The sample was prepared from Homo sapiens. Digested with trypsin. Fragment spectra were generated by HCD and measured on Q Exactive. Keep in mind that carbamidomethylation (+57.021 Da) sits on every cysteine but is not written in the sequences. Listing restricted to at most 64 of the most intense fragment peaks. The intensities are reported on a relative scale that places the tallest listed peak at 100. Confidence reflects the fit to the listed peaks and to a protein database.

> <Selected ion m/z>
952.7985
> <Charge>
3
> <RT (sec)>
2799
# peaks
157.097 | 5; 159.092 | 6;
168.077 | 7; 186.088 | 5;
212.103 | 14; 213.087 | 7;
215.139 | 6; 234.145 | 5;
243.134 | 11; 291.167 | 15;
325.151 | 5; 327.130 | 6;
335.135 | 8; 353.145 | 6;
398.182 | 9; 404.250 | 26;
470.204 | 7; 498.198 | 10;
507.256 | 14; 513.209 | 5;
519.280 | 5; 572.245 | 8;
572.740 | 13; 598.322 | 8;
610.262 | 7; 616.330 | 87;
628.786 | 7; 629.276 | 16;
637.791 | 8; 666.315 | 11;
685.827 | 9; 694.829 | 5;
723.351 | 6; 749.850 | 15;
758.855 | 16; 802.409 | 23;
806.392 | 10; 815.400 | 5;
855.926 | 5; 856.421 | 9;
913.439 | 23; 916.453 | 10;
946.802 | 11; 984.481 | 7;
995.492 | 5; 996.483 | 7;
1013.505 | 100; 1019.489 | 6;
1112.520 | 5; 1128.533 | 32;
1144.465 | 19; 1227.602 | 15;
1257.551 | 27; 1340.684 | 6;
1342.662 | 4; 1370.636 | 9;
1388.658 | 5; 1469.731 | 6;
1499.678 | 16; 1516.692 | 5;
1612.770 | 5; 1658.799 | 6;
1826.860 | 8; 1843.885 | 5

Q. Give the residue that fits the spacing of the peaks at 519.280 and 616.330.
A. The gap is 97.050, which matches proline (P), residue mass 97.053.

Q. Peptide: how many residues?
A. 25 residues long.

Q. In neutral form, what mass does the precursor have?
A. Taking the proton mass 1.00728 off the m/z and then multiplying by 3 gives 2855.374 Da.

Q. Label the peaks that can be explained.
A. 159.092 is immonium W; 168.077 is b2-18; 186.088 is b2; 212.103 is PN internal; 213.087 is DP internal; 215.139 is IE-28 internal; 234.145 is y2; 243.134 is IE internal; 291.167 is y3; 327.130 is DPN internal; 353.145 is b4-17; 398.182 is PNW internal; 404.250 is y4; 507.256 is y9^2+; 513.209 is DPNW internal; 519.280 is y5; 572.245 is b10-18^2+; 572.740 is b10-17^2+; 598.322 is y6-18; 610.262 is PNWPD internal; 616.330 is y6; 628.786 is b11-18^2+; 629.276 is b11-17^2+; 637.791 is b11^2+; 685.827 is b12-17^2+; 723.351 is PNWPDL internal; 749.850 is b13-18^2+; 758.855 is b13^2+; 802.409 is y7; 806.392 is b14-18^2+; 815.400 is b14^2+; 855.926 is b15-18^2+; 856.421 is b15-17^2+; 913.439 is b16-18^2+; 916.453 is y8; 946.802 is parent-18^3+; 995.492 is y9-18; 996.483 is y9-17; 1013.505 is y9; 1112.520 is b19-17^2+; 1128.533 is y10; 1144.465 is b10-17; 1227.602 is y11; 1257.551 is b11-17; 1340.684 is y12; 1370.636 is b12-17; 1469.731 is y13; 1499.678 is b13-17; 1516.692 is b13; 1612.770 is b14-17; 1826.860 is b16-17; 1843.885 is b16

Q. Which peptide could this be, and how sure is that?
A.
#1 QGPSYQNDRDLIELVDPNWPDLGSK: 0.99

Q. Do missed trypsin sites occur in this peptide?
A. Missed sites: 1, after R9.

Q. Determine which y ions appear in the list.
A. y2, y3, y4, y5, y6, y7, y8, y9, y10, y11, y12 and y13.

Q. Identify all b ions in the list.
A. b2, b11, b13, b14 and b16.